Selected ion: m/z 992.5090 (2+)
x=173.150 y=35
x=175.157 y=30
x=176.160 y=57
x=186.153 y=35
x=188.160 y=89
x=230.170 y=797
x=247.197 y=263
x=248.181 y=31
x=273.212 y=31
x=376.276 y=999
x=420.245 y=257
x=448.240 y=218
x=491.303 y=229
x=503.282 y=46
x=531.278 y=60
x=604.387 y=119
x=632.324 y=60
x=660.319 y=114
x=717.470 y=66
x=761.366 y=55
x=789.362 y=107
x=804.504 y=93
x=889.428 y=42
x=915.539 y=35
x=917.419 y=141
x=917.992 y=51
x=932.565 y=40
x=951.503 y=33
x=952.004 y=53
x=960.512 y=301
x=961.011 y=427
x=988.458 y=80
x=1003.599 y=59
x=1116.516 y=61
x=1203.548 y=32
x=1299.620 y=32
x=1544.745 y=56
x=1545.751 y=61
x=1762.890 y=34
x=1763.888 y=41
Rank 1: [TMT6plex]-W[Dioxidation]M[Oxidation]EEQAQSLIDK[TMT6plex]
Confidence: 90%
Formula: C80[13C]8H140N18[15N]2O29S | Calculated monoisotopic mass: 1983.0025 Da | Organism: Mus musculus | Observed mass: 1983.003 Da | Order taken from the database: M2-Q5
Peak identities:
230.170,intact tag
376.276,y1
420.245,a1
448.240,b1
491.303,y2
531.278,b2-CH4SO
604.387,y3
660.319,b3-CH4SO
717.470,y4
789.362,b4-CH4SO
804.504,y5
915.539,y6-NH3
917.419,b5-CH4SO
932.565,y6
960.512,parent-CH4SO²⁺
961.011,parent-CH4SO²⁺ iso1
988.458,b6-CH4SO
1003.599,y7
1116.516,b7-CH4SO
1203.548,b8-CH4SO
1544.745,b11-CH4SO
1545.751,b11-CH4SO iso1

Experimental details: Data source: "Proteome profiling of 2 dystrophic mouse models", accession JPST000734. Source species: Mus musculus. Sample conditions: strain: C57BL/6 background; material: tibialis anterior muscle; health: mixed: healthy and Duchenne muscular dystrophy models; multiplexed genotypes: wild type, mdx, mdx52 (3 mice each); fraction: IEF fraction 28. The digestion used trypsin. Fragmentation by HCD; spectra measured on Q Exactive.